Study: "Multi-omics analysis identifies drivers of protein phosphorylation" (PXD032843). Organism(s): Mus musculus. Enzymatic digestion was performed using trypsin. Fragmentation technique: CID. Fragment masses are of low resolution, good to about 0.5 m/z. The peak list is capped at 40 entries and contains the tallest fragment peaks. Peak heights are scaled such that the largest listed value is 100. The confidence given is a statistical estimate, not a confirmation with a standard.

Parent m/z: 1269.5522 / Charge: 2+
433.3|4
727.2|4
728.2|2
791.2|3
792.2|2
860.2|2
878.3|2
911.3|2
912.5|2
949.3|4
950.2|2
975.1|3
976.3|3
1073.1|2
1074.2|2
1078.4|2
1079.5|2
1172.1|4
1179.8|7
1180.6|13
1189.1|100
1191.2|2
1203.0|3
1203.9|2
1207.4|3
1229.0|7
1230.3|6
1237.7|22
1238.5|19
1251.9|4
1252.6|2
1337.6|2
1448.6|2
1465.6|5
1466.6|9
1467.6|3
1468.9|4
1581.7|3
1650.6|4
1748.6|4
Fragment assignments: 433.3 = y2 | 791.2 = b5 | 792.2 = b5 13C | 860.2 = b6-98 | 878.3 = y6 | 949.3 = y7 | 950.2 = y7 13C | 975.1 = b7-98 | 1073.1 = b7 | 1078.4 = y8 | 1079.5 = y8 13C | 1207.4 = y9 | 1448.6 = y11-17 | 1465.6 = y11
ID: [TMT6plex]-M[Oxidation]LGEDS[Phospho]DEEEEANTTEGK[TMT6plex]
ID confidence: confident, 99%
Mods: a TMT 6/10/11-plex tag on the N-terminus, oxidation on M1, phosphorylation on S6 and a TMT 6/10/11-plex tag on K18; Formula: C93[13C]8H163N22[15N]2O47PS; Theoretical neutral mass: 2537.0770 Da; Precursor mass error: +5.1 ppm; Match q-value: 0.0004; From protein: Solute carrier family 4 (anion exchanger), member 1, adaptor protein (Slc4a1ap, E9PX68); Position in protein: 253-270; Protein's organism: Mus musculus; Measured neutral mass: 2537.090 Da